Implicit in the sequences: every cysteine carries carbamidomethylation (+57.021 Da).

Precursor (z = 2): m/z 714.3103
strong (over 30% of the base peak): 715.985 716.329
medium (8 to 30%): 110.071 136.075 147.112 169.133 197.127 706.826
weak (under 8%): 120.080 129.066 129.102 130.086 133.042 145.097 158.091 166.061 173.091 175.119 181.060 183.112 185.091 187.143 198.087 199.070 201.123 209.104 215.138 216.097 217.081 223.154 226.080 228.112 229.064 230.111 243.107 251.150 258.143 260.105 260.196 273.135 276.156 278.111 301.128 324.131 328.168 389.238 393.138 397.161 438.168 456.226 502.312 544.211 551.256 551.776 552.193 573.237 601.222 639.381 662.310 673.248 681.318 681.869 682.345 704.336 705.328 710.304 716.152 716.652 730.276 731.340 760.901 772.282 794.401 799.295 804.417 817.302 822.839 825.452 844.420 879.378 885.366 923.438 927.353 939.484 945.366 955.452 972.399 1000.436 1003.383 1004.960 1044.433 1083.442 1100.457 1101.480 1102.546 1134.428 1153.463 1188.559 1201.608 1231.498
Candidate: PVMQSLGYCCGR
Probability correct: 90%
Chemical formula: C58H94N18O18S3
Monoisotopic mass: 1426.6156 Da
Intensity explained: 17%
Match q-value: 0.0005
Neutral mass: 1426.606 Da
Order not shown by the fragments: P1-V2, G7-G11
Matched peaks: 133.042 immonium C(cam), 136.075 immonium Y, 158.091 y1-NH3, 169.133 a2, 175.119 y1, 197.127 b2, 328.168 b3, 456.226 b4, 772.282 y6, 885.366 y7, 972.399 y8, 1100.457 y9, 1231.498 y10

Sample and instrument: The biological source of the sample is Homo sapiens. PBAF (expressed in Expi293F cells) mixed 1:1 with acetylated nucleosome plus ADP-BeF3, cross-linked with DSS, acetone precipitated, reduced, alkylated, trypsin digested, C18 desalted; EASY-nLC, Q Exactive DDA, pLink2 analysis. Recorded for this sample: strain: Expi293F; material: purified recombinant PBAF complex bound to acetylated nucleosome; treatment: DSS cross-linking with ADP-BeF3. Protease used: trypsin. Acquired on Q Exactive with HCD.